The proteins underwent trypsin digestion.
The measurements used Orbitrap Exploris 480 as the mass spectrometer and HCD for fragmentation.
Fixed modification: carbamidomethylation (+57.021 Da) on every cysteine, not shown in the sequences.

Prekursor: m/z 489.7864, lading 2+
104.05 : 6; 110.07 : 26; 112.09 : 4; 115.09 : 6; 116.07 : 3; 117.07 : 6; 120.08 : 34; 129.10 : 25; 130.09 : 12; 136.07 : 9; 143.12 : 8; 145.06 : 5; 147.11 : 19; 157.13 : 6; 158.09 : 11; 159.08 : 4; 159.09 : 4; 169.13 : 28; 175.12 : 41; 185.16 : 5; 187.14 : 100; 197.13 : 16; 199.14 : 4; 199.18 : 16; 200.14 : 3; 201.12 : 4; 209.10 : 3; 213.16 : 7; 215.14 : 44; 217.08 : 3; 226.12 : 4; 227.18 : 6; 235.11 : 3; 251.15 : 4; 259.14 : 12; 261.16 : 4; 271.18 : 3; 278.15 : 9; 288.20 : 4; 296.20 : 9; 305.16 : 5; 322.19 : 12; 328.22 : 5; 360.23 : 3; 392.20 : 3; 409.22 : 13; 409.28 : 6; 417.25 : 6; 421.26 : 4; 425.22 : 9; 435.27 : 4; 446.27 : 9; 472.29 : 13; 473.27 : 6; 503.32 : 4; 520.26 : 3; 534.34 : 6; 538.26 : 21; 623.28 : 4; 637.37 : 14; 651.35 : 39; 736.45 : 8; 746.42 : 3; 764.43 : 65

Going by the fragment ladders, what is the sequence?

Precursor neutral mass is 977.558 Da (m/z 489.7864, charge state 2+).

The y ladder begins at 19.018 (water plus a proton) and is read from the C-terminus:
y1 175.12: +156.10 = R
y2 322.19: +147.07 = F
y3 409.22: +87.03 = S
y4 538.26: +129.04 = E
y5 651.35: +113.09 = L/I
y6 764.43: +113.08 = L/I
Gap from the last y ion to MH+: 214.14 = perhaps L/I + T (order unknown)

From a start of one proton (1.007), the b ions read from the N-terminal end:
b2 215.14: +214.13 = perhaps L/I + T (order unknown)
b3 328.22: +113.08 = L/I

Putting the steps together: {214.13}LLESFR. This is not a full sequence. L stands for leucine or isoleucine, which have the same mass.

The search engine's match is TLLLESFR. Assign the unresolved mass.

214.13 = TL (calculated 214.132)
The whole peptide comes to 977.555 Da, against 977.558 measured.

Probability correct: 99%
Peak identities: y1 = 175.12; y2 = 322.19; y3 = 409.22; y4 = 538.26; y5 = 651.35; y6 = 764.43; b2 = 215.14; b3 = 328.22; y1-17 = 158.09; y2-17 = 305.16; y3-17 = 392.20; y6-18 = 746.42; b2-18 = 197.13; a2 = 187.14; internal-LL-28 = 199.18; internal-ES = 217.08; internal-LL = 227.18; internal-SF = 235.11; imm. R-17 = 112.09; imm. F = 120.08